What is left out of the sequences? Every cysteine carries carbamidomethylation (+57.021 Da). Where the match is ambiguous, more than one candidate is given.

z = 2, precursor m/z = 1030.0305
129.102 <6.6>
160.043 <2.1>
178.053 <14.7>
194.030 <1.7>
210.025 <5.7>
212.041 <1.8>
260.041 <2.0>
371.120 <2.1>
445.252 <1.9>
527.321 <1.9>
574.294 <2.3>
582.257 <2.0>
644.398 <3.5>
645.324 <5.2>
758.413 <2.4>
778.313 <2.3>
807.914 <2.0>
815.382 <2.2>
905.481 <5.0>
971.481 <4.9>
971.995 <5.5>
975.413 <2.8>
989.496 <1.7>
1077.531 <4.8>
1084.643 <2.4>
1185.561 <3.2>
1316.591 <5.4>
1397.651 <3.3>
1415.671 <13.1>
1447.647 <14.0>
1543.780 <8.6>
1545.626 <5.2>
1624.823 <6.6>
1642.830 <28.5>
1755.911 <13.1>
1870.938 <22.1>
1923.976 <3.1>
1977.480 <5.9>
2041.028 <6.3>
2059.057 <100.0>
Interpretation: GPTGTGESKCPLMVKVLDAV (prob. 0.99)
Mods: only the fixed ones; Molecular formula: C88H151N23O29S2; Error: -1.2 ppm; Intensity explained: 69%; Source protein: Transthyretin (TTR, P02766); Measured neutral mass: 2058.046 Da; Order not fixed by the main ion series: G1-K9, P11-L12
Peaks accounted for: [(582.26, "b7-H2O"), (644.40, "y6"), (815.38, "b9"), (971.48, "b19++"), (975.41, "b10"), (1084.64, "y10"), (1185.56, "b12"), (1316.59, "b13"), (1397.65, "b14-H2O"), (1415.67, "b14"), (1543.78, "b15"), (1624.82, "b16-H2O"), (1642.83, "b16"), (1755.91, "b17"), (1870.94, "b18"), (1923.98, "b19-H2O"), (2059.06, "precursor")]

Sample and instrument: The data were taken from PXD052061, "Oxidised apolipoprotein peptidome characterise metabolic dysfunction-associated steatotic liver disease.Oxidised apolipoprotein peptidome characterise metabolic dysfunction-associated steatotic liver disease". Sample species: Homo sapiens. Conditions of this sample: material: serum. No enzymatic digestion preceded the measurement of these peptides. Instrument | Q Exactive.